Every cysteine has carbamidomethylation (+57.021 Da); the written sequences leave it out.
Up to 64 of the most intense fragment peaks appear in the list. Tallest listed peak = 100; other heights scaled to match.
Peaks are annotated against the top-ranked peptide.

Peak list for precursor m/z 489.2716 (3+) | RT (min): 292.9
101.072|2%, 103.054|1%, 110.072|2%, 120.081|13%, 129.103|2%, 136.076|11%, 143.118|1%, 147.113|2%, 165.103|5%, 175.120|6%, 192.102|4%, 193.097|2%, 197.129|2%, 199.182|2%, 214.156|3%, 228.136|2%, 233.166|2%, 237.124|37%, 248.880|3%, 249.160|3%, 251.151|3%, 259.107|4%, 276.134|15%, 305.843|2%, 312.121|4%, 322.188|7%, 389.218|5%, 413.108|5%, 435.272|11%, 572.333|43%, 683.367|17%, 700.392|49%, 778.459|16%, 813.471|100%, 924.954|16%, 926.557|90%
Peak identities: y1+ at 175.120, y2+ at 322.188, y3+ at 435.272, y4+ at 572.333, y5+ at 700.392, y6+ at 813.471, y7+ at 926.557, y5-NH3+ at 683.367, a2+ at 237.124, HL internal at 251.151, FQ internal at 276.134, FQI internal at 389.218, immonium Q at 101.072, immonium H at 110.072, immonium F at 120.081, immonium Y at 136.076
Plausible peptides:
1. TYFQILQHLFR | 99%
Calculated mass: 1464.7878 Da
Protein: non-specific serine/threonine protein kinase (BN1205_020930, A0A0F7UXZ4)
Location: 197-207
Organism: Toxoplasma gondii
Stretches of unproven order: T1-Q4

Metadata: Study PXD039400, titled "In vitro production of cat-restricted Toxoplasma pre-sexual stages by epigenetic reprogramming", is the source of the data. Organisms in this study: Homo sapiens and Toxoplasma gondii RH. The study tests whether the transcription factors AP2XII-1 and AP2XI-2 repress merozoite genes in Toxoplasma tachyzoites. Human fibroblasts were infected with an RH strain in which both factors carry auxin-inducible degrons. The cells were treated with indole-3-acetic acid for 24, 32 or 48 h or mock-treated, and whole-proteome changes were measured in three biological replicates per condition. Conditions of this sample: strain: RH AP2XII-1 mAID / AP2XI-2 mAID; material: infected human foreskin fibroblast cells; genotype: AP2XII-1 and AP2XI-2 conditional double knockdown (auxin-inducible degron); treatment: indole-3-acetic acid (AP2 depletion); time: 48 h; medium: DMEM with 10% fetal bovine serum. Enzymatic digestion was performed using trypsin. Instrument for these spectra: Q Exactive HF.